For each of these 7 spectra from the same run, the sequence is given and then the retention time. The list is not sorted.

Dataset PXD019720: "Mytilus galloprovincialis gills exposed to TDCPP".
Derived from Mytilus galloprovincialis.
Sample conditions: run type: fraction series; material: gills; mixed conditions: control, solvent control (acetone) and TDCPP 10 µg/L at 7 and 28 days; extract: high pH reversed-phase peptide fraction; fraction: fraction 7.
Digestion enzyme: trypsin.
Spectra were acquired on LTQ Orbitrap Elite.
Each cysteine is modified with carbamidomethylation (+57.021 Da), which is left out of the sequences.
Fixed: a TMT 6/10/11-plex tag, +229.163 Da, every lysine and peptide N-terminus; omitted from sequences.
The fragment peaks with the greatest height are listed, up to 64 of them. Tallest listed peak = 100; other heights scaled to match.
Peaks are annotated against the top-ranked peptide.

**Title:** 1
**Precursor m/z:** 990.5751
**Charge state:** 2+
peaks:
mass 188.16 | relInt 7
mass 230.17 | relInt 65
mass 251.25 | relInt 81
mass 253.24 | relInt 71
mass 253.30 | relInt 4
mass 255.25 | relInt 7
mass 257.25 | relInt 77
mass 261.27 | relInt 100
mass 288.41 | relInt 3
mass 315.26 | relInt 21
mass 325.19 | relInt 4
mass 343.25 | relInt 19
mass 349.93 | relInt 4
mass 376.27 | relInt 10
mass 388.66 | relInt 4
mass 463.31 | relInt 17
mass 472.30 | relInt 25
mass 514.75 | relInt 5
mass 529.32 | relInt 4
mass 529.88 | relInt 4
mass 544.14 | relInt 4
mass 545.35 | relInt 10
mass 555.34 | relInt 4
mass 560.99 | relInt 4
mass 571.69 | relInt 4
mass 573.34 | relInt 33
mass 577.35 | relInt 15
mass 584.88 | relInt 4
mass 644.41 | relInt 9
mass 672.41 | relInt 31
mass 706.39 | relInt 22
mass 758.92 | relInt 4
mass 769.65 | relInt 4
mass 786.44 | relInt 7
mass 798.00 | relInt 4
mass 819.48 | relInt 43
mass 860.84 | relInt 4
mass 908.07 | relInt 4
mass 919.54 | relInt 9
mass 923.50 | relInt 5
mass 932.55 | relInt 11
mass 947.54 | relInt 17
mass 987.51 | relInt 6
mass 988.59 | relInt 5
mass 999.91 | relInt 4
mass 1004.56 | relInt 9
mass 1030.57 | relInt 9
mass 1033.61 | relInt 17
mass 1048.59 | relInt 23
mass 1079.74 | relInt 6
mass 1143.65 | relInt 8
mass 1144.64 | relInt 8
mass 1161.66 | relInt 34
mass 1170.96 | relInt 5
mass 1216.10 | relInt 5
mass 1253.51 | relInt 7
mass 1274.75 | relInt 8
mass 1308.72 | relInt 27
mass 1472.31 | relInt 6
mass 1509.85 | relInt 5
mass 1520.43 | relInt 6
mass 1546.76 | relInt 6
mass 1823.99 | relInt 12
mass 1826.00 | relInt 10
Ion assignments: tag ion = 230.17 | a1 = 315.26 | b1 = 343.25 | y1 = 376.27 | y2 = 463.31 | b2 = 472.30 | a3 = 545.35 | b3-H2O = 555.34 | b3 = 573.34 | y3 = 577.35 | a4 = 644.41 | b4 = 672.41 | y4 = 706.39 | b5 = 819.48 | a6 = 919.54 | y6 = 932.55 | b6 = 947.54 | b7-H2O = 1030.57 | y7 = 1033.61 | b7 = 1048.59 | b8-H2O = 1143.65 | b8-NH3 = 1144.64 | b8 = 1161.66 | b9 = 1274.75 | y9 = 1308.72
Best match: IETVFQTLLENSK
Confidence: firm
Runners-up: none
Elution time: 217.6 minutes

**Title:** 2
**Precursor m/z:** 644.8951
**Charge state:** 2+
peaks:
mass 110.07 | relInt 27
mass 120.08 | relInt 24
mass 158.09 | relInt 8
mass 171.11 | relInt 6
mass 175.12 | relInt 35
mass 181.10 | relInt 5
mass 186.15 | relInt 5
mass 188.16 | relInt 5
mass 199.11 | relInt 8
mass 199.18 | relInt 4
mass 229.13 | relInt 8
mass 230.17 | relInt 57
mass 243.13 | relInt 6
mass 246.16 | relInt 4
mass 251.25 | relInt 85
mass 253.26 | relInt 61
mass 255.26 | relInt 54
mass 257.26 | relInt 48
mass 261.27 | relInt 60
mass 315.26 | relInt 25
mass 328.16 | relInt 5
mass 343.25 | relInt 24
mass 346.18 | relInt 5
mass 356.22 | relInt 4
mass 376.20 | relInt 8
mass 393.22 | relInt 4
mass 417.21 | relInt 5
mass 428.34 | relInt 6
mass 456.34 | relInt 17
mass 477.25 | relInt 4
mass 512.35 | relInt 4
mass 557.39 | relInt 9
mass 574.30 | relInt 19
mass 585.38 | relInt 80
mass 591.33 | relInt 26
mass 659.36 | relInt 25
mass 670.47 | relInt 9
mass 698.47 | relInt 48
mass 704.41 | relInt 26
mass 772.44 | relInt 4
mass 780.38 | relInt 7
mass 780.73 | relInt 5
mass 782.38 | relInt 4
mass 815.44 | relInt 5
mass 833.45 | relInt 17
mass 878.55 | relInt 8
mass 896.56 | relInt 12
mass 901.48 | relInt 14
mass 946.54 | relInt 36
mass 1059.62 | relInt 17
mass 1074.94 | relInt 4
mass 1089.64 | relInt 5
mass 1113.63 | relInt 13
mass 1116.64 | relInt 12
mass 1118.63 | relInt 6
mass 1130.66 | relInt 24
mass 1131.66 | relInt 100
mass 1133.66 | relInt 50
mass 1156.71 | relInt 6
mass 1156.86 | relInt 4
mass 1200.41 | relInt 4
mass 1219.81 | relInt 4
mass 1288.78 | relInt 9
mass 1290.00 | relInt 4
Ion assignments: imm F = 120.08 | y1-NH3 = 158.09 | y1 = 175.12 | y2-NH3 = 229.13 | tag ion = 230.17 | y2 = 246.16 | a1 = 315.26 | internal-PTF-H2O = 328.16 | b1 = 343.25 | internal-PTF = 346.18 | internal-IEI = 356.22 | y3-NH3 = 376.20 | y3 = 393.22 | internal-PTFA = 417.21 | a2 = 428.34 | b2 = 456.34 | y4-NH3 = 477.25 | a3 = 557.39 | y5-NH3 = 574.30 | b3 = 585.38 | y5 = 591.33 | a4 = 670.47 | b4 = 698.47 | y6 = 704.41 | y7-H2O = 815.44 | y7 = 833.45 | b6-H2O = 878.55 | b6 = 896.56 | y8 = 946.54 | precursor = 1288.78
Best match: LIEIPTFAR
Confidence: firm
Runners-up: none
Elution time: 166.6 minutes

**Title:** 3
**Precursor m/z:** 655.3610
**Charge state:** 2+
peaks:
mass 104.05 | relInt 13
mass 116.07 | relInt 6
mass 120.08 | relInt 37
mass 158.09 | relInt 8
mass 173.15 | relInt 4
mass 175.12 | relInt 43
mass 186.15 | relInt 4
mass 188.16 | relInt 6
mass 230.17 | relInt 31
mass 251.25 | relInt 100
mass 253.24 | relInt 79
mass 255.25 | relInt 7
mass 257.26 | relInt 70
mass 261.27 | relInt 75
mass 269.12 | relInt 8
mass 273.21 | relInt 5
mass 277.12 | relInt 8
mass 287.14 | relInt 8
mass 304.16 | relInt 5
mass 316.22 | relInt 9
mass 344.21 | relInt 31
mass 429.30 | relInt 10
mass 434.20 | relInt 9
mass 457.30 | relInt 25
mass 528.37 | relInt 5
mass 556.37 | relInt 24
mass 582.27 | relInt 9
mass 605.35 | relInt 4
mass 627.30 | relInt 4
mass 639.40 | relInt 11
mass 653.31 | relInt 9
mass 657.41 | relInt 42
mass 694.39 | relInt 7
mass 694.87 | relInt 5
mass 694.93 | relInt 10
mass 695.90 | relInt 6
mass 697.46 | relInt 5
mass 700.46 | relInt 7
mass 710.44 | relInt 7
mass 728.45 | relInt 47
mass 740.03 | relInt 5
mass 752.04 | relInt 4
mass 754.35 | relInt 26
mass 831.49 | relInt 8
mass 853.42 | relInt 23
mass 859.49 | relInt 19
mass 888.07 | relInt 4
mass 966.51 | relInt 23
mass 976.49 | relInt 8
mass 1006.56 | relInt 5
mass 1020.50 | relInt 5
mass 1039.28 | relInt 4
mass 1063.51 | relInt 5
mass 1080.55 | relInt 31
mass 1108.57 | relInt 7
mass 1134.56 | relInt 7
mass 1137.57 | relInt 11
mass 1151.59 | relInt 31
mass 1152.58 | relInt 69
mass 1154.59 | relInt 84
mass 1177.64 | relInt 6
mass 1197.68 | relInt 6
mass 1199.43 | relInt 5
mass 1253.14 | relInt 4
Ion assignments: imm M = 104.05 | imm F = 120.08 | y1-NH3 = 158.09 | y1 = 175.12 | tag ion = 230.17 | y2-NH3 = 287.14 | y2 = 304.16 | a1 = 316.22 | b1 = 344.21 | a2 = 429.30 | y3-NH3 = 434.20 | b2 = 457.30 | a3 = 528.37 | b3 = 556.37 | y4 = 582.27 | b4-H2O = 639.40 | y5 = 653.31 | b4 = 657.41 | a5 = 700.46 | b5-H2O = 710.44 | b5 = 728.45 | y6 = 754.35 | a6 = 831.49 | y7 = 853.42 | b6 = 859.49 | y8 = 966.51 | b7 = 1006.56
Best match: NLVTAMFER
Confidence: firm
Runners-up: none
Elution time: 148.5 minutes

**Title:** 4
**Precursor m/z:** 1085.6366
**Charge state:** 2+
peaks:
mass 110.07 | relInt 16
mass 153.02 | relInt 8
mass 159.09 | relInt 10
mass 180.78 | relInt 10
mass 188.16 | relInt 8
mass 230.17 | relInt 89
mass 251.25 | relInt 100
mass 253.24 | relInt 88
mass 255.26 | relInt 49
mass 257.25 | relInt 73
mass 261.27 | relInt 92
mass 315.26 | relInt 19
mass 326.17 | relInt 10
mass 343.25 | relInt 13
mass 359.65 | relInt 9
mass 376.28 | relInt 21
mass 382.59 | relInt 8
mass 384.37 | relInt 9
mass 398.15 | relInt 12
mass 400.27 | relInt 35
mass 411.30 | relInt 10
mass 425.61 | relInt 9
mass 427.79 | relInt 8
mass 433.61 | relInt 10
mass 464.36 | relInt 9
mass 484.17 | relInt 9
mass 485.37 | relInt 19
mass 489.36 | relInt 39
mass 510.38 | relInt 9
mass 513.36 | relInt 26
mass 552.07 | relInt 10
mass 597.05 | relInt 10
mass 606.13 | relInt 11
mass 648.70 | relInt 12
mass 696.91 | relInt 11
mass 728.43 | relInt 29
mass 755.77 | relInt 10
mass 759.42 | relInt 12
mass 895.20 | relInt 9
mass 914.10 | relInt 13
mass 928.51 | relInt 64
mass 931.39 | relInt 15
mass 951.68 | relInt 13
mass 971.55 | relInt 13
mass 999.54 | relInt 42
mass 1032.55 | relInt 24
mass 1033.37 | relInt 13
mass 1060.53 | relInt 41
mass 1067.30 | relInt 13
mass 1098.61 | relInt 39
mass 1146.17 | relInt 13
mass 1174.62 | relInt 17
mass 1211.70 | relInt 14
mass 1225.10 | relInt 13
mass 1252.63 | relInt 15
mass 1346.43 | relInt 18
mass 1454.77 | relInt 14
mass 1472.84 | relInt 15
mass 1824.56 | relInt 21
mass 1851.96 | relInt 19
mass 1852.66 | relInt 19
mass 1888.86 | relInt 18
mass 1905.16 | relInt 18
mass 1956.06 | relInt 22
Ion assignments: imm W = 159.09 | tag ion = 230.17 | a1 = 315.26 | b1 = 343.25 | y1 = 376.28 | b2 = 400.27 | a3 = 485.37 | y2 = 489.36 | b3 = 513.36 | b7 = 928.51 | a8 = 971.55 | b8 = 999.54 | b9 = 1098.61 | b10 = 1211.70
Best match: LGIWGGDAVLQNLDLK
Confidence: firm
Runners-up: none
Elution time: 212.6 minutes

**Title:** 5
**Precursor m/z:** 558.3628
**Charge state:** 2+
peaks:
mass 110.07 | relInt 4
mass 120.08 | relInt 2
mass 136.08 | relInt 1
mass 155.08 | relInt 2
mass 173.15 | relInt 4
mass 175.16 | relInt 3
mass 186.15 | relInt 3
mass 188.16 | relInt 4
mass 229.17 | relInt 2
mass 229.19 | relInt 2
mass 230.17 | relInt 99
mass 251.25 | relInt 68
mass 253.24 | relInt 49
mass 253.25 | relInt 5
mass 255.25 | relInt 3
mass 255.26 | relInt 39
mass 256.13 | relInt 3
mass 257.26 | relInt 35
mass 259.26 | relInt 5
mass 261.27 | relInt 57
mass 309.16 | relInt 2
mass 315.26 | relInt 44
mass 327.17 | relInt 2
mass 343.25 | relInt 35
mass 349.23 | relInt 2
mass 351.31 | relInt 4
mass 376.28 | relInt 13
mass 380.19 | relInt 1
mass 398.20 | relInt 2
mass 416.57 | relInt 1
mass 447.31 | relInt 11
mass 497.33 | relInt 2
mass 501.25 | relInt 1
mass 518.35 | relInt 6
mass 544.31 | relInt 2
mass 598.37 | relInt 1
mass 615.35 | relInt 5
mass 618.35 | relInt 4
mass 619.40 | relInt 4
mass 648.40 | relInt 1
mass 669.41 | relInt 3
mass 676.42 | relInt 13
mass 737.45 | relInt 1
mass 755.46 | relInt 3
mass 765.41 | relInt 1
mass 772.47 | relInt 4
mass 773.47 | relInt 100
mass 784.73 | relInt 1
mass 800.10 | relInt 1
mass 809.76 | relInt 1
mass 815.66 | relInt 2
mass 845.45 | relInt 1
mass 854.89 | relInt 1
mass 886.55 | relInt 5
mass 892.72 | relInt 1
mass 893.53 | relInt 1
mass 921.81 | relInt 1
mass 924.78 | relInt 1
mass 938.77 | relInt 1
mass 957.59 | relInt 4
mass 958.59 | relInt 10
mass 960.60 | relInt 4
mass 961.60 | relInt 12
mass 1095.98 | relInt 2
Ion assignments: tag ion = 230.17 | internal-PGT = 256.13 | a1 = 315.26 | internal-PGTA = 327.17 | b1 = 343.25 | y1 = 376.28 | internal-PGTAA = 398.20 | y2 = 447.31 | b3 = 497.33 | y3 = 518.35 | b4 = 598.37 | y4 = 619.40 | b5 = 669.41 | y5 = 676.42 | y6-H2O = 755.46 | y6 = 773.47
Best match: IPGTAAK
Confidence: firm
Runners-up: none
Elution time: 76.5 minutes

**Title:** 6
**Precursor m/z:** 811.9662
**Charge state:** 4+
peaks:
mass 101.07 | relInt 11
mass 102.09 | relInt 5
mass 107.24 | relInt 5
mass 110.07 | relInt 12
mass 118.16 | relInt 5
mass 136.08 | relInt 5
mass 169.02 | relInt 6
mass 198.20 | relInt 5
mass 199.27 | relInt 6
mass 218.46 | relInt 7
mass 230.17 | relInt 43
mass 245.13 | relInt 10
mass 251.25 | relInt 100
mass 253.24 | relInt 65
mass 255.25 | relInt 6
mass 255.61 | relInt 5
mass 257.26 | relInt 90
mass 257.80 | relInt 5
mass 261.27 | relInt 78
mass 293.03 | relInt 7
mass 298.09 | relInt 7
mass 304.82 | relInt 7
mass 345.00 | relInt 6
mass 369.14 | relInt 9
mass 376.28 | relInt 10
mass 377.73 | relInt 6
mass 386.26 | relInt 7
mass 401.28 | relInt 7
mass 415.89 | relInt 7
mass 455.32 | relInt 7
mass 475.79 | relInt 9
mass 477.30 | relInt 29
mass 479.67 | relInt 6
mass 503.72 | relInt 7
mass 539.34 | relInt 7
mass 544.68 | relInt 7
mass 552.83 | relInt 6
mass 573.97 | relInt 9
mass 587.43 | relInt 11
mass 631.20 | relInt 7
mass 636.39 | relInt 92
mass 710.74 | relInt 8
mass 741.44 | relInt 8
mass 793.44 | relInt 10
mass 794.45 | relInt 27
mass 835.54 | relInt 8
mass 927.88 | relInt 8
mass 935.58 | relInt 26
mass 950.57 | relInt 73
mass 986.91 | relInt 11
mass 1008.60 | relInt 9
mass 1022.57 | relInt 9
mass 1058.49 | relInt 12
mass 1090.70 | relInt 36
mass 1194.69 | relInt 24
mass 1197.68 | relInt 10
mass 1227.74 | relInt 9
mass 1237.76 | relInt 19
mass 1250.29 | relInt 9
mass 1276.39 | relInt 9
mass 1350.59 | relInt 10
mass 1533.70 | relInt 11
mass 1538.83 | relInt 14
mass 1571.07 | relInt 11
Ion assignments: imm Q = 101.07 | imm Y = 136.08 | tag ion = 230.17 | y1 = 376.28 | b4 2+ = 475.79 | y2 = 539.34 | b1 = 587.43 | y3 = 636.39 | b3 = 835.54 | b4 = 950.57 | y5 = 1090.70 | b6 = 1194.69 | y6 = 1237.76
Best match: KFTDPFVQQELTDFPKPYK
Confidence: firm
Runners-up: none
Elution time: 162.0 minutes

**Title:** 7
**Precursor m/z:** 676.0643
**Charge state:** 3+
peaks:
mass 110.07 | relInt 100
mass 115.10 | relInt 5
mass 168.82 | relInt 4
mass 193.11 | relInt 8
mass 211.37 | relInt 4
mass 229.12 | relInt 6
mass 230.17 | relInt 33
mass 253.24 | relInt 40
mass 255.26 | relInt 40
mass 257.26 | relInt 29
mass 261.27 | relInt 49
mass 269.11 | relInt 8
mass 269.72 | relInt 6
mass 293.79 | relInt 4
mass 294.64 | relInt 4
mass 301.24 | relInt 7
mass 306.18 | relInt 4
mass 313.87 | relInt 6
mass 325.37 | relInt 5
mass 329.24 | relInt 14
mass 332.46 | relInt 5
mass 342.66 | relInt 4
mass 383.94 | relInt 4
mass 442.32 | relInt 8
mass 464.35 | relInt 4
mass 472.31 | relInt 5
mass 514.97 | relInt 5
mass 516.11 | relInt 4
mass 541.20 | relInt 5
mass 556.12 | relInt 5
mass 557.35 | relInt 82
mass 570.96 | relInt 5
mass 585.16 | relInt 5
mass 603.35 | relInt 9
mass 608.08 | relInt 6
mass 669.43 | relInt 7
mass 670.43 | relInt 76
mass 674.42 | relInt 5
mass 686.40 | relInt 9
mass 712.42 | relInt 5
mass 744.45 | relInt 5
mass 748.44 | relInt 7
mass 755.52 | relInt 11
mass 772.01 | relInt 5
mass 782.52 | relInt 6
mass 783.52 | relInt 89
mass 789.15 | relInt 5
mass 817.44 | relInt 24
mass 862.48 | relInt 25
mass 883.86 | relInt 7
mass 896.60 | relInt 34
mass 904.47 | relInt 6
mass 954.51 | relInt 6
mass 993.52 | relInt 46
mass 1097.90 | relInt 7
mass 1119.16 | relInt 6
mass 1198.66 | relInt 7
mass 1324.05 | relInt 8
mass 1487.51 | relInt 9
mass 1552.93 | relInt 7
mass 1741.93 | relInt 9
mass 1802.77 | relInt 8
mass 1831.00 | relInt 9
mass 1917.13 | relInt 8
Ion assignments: imm H = 110.07 | internal-ID = 229.12 | tag ion = 230.17 | internal-HM = 269.11 | a1 = 301.24 | b1 = 329.24 | b2 = 442.32 | internal-NK = 472.31 | b3 = 557.35 | internal-MNK = 603.35 | b4 = 670.43 | internal-NKVD = 686.40 | y5 = 748.44 | a5 = 755.52 | b5 = 783.52 | y6 = 862.48 | b6 = 896.60 | y7 = 993.52
Best match: VIDLLLHMNKVDSA
Confidence: firm
Runners-up: none
Elution time: 187.3 minutes